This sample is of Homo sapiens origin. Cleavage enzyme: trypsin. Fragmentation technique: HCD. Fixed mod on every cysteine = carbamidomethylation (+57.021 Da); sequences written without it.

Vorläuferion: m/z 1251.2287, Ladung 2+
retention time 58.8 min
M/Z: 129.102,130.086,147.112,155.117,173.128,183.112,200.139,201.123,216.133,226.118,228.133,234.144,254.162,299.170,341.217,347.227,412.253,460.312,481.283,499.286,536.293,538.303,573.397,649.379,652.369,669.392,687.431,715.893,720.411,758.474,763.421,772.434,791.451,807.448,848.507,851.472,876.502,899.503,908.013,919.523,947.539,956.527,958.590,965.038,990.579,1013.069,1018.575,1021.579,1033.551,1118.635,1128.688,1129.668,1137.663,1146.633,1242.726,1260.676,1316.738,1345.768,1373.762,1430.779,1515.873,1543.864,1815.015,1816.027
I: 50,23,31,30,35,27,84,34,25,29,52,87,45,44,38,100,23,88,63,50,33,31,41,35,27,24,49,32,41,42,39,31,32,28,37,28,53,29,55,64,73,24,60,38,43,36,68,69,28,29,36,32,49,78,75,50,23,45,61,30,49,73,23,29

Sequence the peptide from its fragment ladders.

Charge 2+ and m/z 1251.2287 put the neutral mass of the precursor at 2500.443 Da.

The y ladder begins at 19.018 (water plus a proton) and is read from the C-terminus:
y1 147.112: +128.094 = K
y2 234.144: +87.032 = S
y3 347.227: +113.083 = L/I
y4 460.312: +113.085 = L/I
y5 573.397: +113.085 = L/I
y6 687.431: +114.034 = N
y7 758.474: +71.043 = A
y9 958.590: +200.116 = a gap (could be L/I + S, or T + V, in either order)
y11 1128.688: +170.098 = a gap (could be A + V, or G + L/I, in either order)
What is left from the last y ion to MH+: 1372.76 = residues left unassigned

b series from the N-terminal end, starting value H+ (1.007):
b2 228.133: +227.126 = a gap (could be A + R, or L/I + N, or Q + V, in either order)
b4 481.283: +253.150 = a gap (could be P + R, in either order)
b5 538.303: +57.020 = G
b7 763.421: +225.118 = a gap (could be P + Q, in either order)
b8 876.502: +113.081 = L/I
b9 947.539: +71.037 = A
b10 1018.575: +71.036 = A
b11 1146.633: +128.058 = Q
b12 1260.676: +114.043 = N
b13 1373.762: +113.086 = L/I
b14 1430.779: +57.017 = G
b15 1543.864: +113.085 = L/I
b? 1815.015: +271.151 = residues left unassigned

Putting the steps together: {227.126}{253.150}G{225.118}LAAQNLGL{200.116}ANLLLSK. This is not a full sequence. I and L are not distinguished.

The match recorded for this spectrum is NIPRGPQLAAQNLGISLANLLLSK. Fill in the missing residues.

227.126 = NI (calculated 227.127)
253.150 = PR (calculated 253.154)
225.118 = PQ (calculated 225.111)
200.116 = SL (calculated 200.116)
Peptide mass: 2500.449 Da (calculated).

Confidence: near certain
Peak labels: {"147.11": "y1", "234.14": "y2", "347.23": "y3", "460.31": "y4", "573.40": "y5", "687.43": "y6", "758.47": "y7", "958.59": "y9", "1128.69": "y11", "1137.66": "y22^2", "228.13": "b2", "481.28": "b4", "538.30": "b5", "763.42": "b7", "876.50": "b8", "947.54": "b9", "1018.58": "b10", "1146.63": "b11", "1260.68": "b12", "1373.76": "b13", "1430.78": "b14", "715.89": "b14^2", "1543.86": "b15", "772.43": "b15^2", "1815.02": "b18", "908.01": "b18^2", "965.04": "b19^2", "1021.58": "b20^2", "129.10": "y1-18", "130.09": "y1-17", "216.13": "y2-18", "899.50": "b18-17^2", "956.53": "b19-17^2", "1013.07": "b20-17^2", "200.14": "a2", "848.51": "a8", "990.58": "a10", "1118.64": "a11", "1345.77": "a13", "1515.87": "a15", "173.13": "internal IS-28", "183.11": "internal IS-18", "201.12": "internal IS", "226.12": "internal PQ", "254.16": "internal PR", "299.17": "internal LAN", "341.22": "internal NLL", "412.25": "internal LANL", "536.29": "internal PRGPQ", "649.38": "internal PRGPQL", "1816.03": "b18 isotope"}